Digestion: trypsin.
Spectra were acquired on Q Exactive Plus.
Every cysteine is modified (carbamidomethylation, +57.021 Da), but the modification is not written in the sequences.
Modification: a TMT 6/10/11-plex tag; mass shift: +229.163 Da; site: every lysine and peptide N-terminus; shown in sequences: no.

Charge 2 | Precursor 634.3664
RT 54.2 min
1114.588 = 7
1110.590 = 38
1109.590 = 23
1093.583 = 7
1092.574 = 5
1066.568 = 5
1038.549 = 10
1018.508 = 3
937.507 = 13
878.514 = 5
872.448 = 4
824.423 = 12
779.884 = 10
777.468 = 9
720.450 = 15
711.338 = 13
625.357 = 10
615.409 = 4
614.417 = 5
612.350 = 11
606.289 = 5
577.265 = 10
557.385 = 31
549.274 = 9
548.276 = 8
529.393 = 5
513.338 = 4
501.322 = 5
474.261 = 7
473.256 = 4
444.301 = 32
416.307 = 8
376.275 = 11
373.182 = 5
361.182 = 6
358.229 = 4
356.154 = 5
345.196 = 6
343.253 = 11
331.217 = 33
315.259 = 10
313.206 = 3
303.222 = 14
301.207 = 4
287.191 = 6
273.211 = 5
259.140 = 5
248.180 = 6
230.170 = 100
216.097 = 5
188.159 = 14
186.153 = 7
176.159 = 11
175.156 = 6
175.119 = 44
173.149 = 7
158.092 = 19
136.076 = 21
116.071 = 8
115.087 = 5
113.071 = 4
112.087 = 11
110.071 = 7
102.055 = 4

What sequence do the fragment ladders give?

The precursor sits at m/z 634.3664 with charge 2+, so the neutral mass is 1266.718 Da.

With water plus a proton (19.018) as the starting point, the y ladder from the C-terminus reads:
y1 175.119: +156.101 = R
y(n) 548.276: +373.157 = a gap that this step does not resolve
y(n) 711.338: +163.062 = Y
y(n) 824.423: +113.085 = L/I
y(n) 937.507: +113.084 = L/I
MH+ - last y ion: 330.22 = T with the terminal +229.16

In the b series, reading runs from the N-terminus and begins at a proton (1.007):
b1 331.217: +330.210 = T with the terminal +229.16
b2 444.301: +113.084 = L/I
b3 557.385: +113.084 = L/I
b4 720.450: +163.065 = Y
b5 777.468: +57.018 = G
b6 878.514: +101.046 = T
Beyond the last b ion, up to the whole peptide (MH+, less water): 371.20 = a gap that this step does not resolve

Across the two ladders, b 878.514 to the complement of y 175.119: 215.10 = possibly N + T, or Q + S (order not shown)

So far the sequence reads TLLYGT[215.10]R, with masses in place of the unread parts. L = Leu or Ile.

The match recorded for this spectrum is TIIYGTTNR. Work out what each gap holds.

215.10 = TN (calculated 215.091)
Peptide mass: 1266.713 Da (calculated).

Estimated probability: 99%
Fragment annotation:
  112.09 immonium R-NH3
  136.08 immonium Y
  158.09 y1-NH3+
  175.12 y1+
  216.10 int(TN)
  230.17 cleaved tag
  303.22 a1+
  331.22 b1+
  373.18 y3-NH3+
  416.31 a2+
  444.30 b2+
  529.39 a3+
  548.28 y5+
  557.39 b3+
  625.36 parent-H2O++
  711.34 y6+
  720.45 b4+
  777.47 b5+
  824.42 y7+
  878.51 b6+
  937.51 y8+